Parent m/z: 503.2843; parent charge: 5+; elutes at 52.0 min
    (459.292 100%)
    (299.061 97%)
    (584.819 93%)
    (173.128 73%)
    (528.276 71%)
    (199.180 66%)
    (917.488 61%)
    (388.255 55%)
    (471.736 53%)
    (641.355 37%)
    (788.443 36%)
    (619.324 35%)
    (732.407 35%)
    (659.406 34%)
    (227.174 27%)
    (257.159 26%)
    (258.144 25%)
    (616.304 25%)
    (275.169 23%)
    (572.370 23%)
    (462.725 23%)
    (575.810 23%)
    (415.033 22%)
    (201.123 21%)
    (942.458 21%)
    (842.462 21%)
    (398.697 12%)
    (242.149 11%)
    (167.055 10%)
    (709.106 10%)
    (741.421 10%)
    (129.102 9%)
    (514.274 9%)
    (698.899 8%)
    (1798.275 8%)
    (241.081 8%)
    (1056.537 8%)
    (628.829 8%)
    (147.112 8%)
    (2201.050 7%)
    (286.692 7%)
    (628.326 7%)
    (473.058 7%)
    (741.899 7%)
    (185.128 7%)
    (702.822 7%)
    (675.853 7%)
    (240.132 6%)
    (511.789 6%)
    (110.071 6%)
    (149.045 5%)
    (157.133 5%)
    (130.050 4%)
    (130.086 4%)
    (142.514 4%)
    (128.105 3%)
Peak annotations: {"147.112": "y1", "275.169": "y2", "388.255": "y3", "459.292": "y4", "572.370": "y5", "286.692": "y5++", "659.406": "y6", "788.443": "y7", "917.488": "y8", "227.174": "b2", "842.462": "b7", "584.819": "b10++", "641.355": "b11++", "741.421": "b13++", "129.102": "y1-H2O", "130.086": "y1-NH3", "257.159": "y2-H2O", "258.144": "y2-NH3", "511.789": "b9-H2O++", "575.810": "b10-H2O++", "732.407": "b13-H2O++", "199.180": "a2", "157.133": "internal LA-CO", "173.128": "internal LS-CO", "185.128": "internal LA", "201.123": "internal LS", "242.149": "internal QL", "110.071": "H immonium"}
Plausible peptides:
* LLPLHHMPTQLLSIEESLALQK at M+1, 90%
Modified residues: none
Theoretical neutral mass: 2510.3931 Da
Matched intensity: 63%
Source protein: DNA-directed RNA polymerase II subunit GRINL1A (POLR2M, P0CAP2)
Organism: Homo sapiens
Precursor neutral mass: 2511.385 Da (M+1 peak)
Residues whose order the peaks leave open: P3-M7, P8-Q10, L12-S13

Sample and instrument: In terms of species, the sample is from Homo sapiens. Enzyme: trypsin. These are HCD spectra.